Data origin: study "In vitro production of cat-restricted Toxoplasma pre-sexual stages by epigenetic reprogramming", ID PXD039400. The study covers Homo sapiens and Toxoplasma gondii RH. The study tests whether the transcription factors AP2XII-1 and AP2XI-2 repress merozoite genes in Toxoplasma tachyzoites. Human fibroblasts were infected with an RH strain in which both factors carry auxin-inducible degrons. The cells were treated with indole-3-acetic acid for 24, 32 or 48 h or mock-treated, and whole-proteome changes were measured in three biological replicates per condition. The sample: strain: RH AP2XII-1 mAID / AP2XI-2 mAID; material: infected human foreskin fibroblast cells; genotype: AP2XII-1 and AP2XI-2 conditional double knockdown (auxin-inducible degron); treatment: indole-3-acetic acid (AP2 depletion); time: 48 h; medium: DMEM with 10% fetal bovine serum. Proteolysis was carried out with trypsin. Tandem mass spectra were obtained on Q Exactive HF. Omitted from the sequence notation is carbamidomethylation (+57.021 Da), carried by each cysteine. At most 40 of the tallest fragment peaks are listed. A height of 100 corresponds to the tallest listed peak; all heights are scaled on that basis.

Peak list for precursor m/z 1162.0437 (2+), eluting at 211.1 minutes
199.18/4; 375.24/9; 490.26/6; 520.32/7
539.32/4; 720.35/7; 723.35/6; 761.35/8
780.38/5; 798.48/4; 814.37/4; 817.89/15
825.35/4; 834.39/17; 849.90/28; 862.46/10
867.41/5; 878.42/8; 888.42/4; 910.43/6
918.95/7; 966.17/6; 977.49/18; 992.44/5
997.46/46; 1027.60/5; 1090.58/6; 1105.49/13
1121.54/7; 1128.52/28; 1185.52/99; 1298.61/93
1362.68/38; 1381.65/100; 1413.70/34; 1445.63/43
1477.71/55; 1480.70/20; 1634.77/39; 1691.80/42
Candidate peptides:
1. VFSFSGPGVM[Oxidation]LGMYNTEDSIR | secure
Error: +2.9 ppm
Residues whose order the peaks leave open: V1-S5, P7-V9, T16-E17, S19-R21
Explained peaks:
375.24,y3
490.26,y4
720.35,y6
761.35,b8-H2O
834.39,y7
849.90,y15++
878.42,y16++
997.46,y8
1128.52,y9
1185.52,y10
1298.61,y11
1381.65,y12-CH4SO
1445.63,y12
1480.70,y13-CH4SO
1691.80,y16-CH4SO